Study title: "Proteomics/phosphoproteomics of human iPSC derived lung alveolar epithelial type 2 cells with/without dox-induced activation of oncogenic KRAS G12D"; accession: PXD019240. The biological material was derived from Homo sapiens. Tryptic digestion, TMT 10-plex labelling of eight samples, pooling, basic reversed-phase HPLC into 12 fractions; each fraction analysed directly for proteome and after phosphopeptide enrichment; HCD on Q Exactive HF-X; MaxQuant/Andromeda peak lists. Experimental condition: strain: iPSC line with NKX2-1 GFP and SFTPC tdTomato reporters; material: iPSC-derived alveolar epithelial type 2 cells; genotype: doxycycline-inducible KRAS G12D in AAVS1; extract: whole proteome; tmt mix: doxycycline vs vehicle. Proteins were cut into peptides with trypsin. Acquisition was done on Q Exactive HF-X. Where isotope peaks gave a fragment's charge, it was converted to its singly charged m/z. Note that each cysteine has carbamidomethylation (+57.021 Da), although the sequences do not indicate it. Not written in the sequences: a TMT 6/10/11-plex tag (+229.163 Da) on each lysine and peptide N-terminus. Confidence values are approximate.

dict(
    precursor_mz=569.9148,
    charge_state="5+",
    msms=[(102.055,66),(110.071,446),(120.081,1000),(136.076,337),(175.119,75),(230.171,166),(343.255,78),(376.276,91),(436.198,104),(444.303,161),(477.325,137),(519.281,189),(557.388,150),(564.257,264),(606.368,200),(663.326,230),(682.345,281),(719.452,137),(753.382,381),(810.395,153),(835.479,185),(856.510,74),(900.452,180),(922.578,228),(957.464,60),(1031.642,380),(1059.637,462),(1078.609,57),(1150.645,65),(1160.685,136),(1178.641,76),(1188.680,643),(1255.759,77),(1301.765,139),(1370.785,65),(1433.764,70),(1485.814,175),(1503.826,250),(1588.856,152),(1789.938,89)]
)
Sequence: LTLYDIAHTPGVAADLSHIETK with a sodium ion in place of a proton (+21.982 Da) (unlocalised) (prob. 90%)
Source protein: Malate dehydrogenase, mitochondrial (MDH2, P40926)
Taxon: Homo sapiens
Observed mass: 2844.538 Da
Ion assignments:
102.06 immonium E
110.07 immonium H
136.08 immonium Y
230.17 intact tag
343.26 b(1)
376.28 y(1)
444.30 b(2)
477.33 y(2)
557.39 b(3)
606.37 y(3)
719.45 y(4)
835.48 b(5)
856.51 y(5)
1588.86 y(13)
1789.94 b(15)